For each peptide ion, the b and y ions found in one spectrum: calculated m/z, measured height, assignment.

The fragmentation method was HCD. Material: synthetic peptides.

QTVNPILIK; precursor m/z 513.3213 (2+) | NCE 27
- [147.113, 25] = y_1
- [230.114, 13] = b_2
- [260.197, 20] = y_2
- [292.213, 3] = y_5^2
- [329.182, 2] = b_3
- [349.234, 7] = y_6^2
- [373.281, 20] = y_3
- [398.768, 4] = y_7^2
- [443.225, 2] = b_4
- [486.365, 4] = y_4
- [583.418, 100] = y_5
- [697.461, 46] = y_6
- [766.446, 1] = b_7
- [796.529, 34] = y_7
- [897.577, 8] = y_8

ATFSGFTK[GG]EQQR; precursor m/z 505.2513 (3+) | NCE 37
- [173.092, 25] = b_2
- [175.119, 27] = y_1
- [303.178, 20] = y_2
- [401.712, 6] = y_5^2
- [431.236, 50] = y_3
- [452.236, 16] = y_6^2
- [525.770, 7] = y_7^2
- [542.259, 11] = b_9^2
- [554.281, 2] = y_8^2
- [560.279, 100] = y_4
- [597.797, 4] = y_9^2
- [611.282, 2] = b_6
- [671.331, 2] = y_10^2
- [802.417, 48] = y_5
- [903.464, 61] = y_6
- [1050.533, 12] = y_7
- [1107.554, 21] = y_8
- [1194.586, 14] = y_9

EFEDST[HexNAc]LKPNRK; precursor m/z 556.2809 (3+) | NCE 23
- [277.118, 15] = b_2
- [514.310, 44] = y_4
- [521.188, 3] = b_4
- [573.828, 5] = y_8^2
- [631.341, 21] = y_9^2
- [642.405, 8] = y_5
- [695.862, 100] = y_10^2
- [755.489, 3] = y_6
- [769.396, 9] = y_11^2
- [1059.616, 2] = y_7

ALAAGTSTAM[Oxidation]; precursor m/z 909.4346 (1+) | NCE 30
- [166.053, 74] = y_1
- [185.128, 34] = b_2
- [237.090, 100] = y_2
- [256.166, 61] = b_3
- [327.203, 50] = b_4
- [338.138, 67] = y_3
- [425.170, 69] = y_4
- [485.272, 46] = b_6
- [526.218, 63] = y_5
- [583.239, 44] = y_6
- [654.276, 50] = y_7
- [673.352, 28] = b_8

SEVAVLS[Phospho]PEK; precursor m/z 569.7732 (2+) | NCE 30
- [147.113, 13] = y_1
- [217.082, 100] = b_2
- [316.150, 26] = b_3
- [373.208, 16] = y_3
- [376.683, 3] = y_6^2
- [387.187, 16] = b_4
- [486.256, 6] = b_5
- [540.207, 9] = y_4
- [653.291, 13] = y_5
- [752.359, 22] = y_6
- [823.396, 53] = y_7
- [922.465, 37] = y_8